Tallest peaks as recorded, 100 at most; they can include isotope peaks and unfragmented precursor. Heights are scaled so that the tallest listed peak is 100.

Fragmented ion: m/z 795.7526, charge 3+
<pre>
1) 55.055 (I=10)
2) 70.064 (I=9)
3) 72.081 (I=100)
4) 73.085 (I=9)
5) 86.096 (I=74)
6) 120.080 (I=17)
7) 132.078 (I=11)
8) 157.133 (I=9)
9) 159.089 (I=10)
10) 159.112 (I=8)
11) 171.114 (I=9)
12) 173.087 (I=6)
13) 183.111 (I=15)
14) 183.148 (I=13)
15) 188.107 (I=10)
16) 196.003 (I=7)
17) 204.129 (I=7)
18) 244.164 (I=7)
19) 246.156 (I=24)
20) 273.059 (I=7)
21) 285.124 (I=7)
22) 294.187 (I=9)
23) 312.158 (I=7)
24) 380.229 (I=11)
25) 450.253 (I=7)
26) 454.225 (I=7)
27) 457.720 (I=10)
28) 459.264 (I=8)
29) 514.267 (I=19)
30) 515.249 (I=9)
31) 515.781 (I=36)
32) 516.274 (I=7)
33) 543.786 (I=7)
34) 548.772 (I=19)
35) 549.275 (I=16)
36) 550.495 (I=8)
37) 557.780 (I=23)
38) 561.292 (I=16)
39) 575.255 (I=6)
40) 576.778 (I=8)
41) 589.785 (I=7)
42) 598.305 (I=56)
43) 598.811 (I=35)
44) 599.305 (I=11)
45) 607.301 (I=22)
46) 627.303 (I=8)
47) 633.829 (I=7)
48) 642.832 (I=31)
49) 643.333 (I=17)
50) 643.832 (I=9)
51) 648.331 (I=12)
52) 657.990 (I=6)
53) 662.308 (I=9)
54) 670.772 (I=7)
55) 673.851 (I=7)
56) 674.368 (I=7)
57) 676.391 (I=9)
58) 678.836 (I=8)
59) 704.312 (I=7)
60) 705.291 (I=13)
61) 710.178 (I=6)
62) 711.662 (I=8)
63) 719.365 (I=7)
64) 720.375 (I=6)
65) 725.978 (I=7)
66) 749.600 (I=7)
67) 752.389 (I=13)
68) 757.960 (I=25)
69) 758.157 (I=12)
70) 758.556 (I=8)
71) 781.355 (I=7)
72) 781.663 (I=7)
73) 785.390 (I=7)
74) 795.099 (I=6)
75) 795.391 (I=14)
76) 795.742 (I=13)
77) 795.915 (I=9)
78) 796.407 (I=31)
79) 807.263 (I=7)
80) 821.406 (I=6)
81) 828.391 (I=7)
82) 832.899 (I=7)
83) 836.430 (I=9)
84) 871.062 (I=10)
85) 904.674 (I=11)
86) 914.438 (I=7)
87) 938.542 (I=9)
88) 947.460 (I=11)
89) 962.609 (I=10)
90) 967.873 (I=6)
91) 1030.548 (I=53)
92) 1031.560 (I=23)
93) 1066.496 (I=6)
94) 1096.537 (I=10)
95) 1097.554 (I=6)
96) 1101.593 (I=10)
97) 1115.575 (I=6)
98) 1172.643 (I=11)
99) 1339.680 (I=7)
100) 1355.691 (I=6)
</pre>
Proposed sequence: WTVQQAAELSVAAPTIAASLDSR
Estimated probability: 0.90
Modifications: none
Share of listed intensity explained: 30%
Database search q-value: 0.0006
Residues the ladder does not order: W1-A7, L9-V11, P14-I16, A18-R23
What each peak is: 72.081 immonium V | 86.096 immonium L/I | 1030.548 y10 | 515.781 y10 2+ | 1031.560 y10 M+1 | 648.331 y6 | 1172.643 y12 | 159.089 immonium W | 1096.537 b10-H2O | 1101.593 y11 | 73.085 immonium V M+1 | 70.064 immonium P | 914.438 b8 | 719.365 y7 | 785.390 b7 | 720.375 y7 M+1 | 1355.691 b13

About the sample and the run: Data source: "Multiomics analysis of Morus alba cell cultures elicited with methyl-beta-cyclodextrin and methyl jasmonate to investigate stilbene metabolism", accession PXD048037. Source organism: Morus alba. Sample details: material: suspension culture cells; extract: total protein, phenol extraction, tryptic digest; time: 48 h. Enzyme: trypsin. Acquisition details: instrument 6550 iFunnel Q-TOF LC/MS, fragmentation CID.